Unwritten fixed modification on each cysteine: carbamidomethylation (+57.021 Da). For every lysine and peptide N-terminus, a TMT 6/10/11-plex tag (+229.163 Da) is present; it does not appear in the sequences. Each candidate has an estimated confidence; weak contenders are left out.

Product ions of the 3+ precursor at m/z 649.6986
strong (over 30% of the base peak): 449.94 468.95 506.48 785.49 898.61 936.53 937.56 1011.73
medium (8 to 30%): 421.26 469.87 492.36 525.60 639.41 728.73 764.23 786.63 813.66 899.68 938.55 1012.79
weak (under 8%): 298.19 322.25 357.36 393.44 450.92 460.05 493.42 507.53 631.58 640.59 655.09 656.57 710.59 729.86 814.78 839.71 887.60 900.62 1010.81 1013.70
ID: ELLAELLPEAFAVM(+15.99)R
Confidence: confident
Modifications: oxidation on M14 | Calculated monoisotopic mass: 1946.0750 Da | Backbone bonds with an ion: 8 of 14 | Source protein: Protein translocase subunit SecA (secA, Q55357) | Taxon: Synechococcus elongatus | Observed mass: 1946.074 Da | Order not shown by the fragments: E1-A4, P8-A10, M14-R15
Interpreted peaks: 468.95 = y8++, 936.53 = y8, 506.48 = b7++, 449.94 = b6++, 1011.73 = b7, 937.56 = y8 13C, 898.61 = b6, 785.49 = b5, 1012.79 = b7 13C, 764.23 = b12++, 899.68 = b6 13C, 639.41 = y5, 786.63 = b5 13C, 492.36 = y4, 421.26 = y3, 525.60 = y9++, 728.73 = b11++, 813.66 = b13++, 640.59 = y5 13C, 655.09 = b10++, 322.25 = y2, 493.42 = y4 13C, 656.57 = b4

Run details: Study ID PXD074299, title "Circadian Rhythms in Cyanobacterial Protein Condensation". The material is from Synechococcus elongatus PCC 7942 = FACHB-805. Pellet and supernatant proteins chloroform-methanol extracted, trypsin digested, TMT labelled and fractionated; nano C18 Reprosil column, 180 min ACN gradient, Orbitrap Fusion Lumos DDA top20 HCD. Conditions of this sample: strain: PCC 7942; time: dawn; extract: soluble supernatant fraction. enzyme=trypsin. MS/MS on Orbitrap Fusion Lumos, fragmentation by CID. Fragments were measured at unit resolution, so match them within 0.5 m/z.